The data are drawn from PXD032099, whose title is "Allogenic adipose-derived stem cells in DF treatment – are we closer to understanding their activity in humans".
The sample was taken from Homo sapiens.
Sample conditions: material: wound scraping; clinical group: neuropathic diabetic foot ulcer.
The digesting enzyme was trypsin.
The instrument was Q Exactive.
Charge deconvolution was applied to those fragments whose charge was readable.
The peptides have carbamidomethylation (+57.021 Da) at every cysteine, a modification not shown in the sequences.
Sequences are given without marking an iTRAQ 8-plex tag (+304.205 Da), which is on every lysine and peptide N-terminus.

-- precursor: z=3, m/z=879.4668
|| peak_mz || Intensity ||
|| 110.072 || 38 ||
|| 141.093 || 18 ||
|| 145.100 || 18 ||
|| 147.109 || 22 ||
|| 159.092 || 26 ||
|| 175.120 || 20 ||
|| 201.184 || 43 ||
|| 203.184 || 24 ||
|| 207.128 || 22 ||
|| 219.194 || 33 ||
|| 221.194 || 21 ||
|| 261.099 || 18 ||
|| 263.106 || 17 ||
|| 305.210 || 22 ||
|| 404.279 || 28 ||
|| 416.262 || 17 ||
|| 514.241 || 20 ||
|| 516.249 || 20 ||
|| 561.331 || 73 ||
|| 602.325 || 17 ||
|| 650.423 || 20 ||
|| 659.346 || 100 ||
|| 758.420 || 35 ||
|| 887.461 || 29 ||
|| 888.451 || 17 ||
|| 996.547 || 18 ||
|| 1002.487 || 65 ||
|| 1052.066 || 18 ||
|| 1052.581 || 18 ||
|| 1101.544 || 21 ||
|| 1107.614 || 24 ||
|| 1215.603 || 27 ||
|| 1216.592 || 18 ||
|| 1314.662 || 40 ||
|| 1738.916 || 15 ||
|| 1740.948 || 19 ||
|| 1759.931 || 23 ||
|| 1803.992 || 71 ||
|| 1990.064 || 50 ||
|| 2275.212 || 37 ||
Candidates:
1) DLM[Oxidation]AWSRRVVVNELNNGVSR picked at isotope +1 (uncertain)
Measured neutral mass: 2635.379 Da (M+1 peak)
Peaks accounted for:
m/z 159.092: W immonium
m/z 175.120: y1
m/z 888.451: y8
m/z 1002.487: y9
m/z 1052.066: y18^2+
m/z 1052.581: b15^2+
m/z 1101.544: y10
m/z 1990.064: b14
m/z 2275.212: b17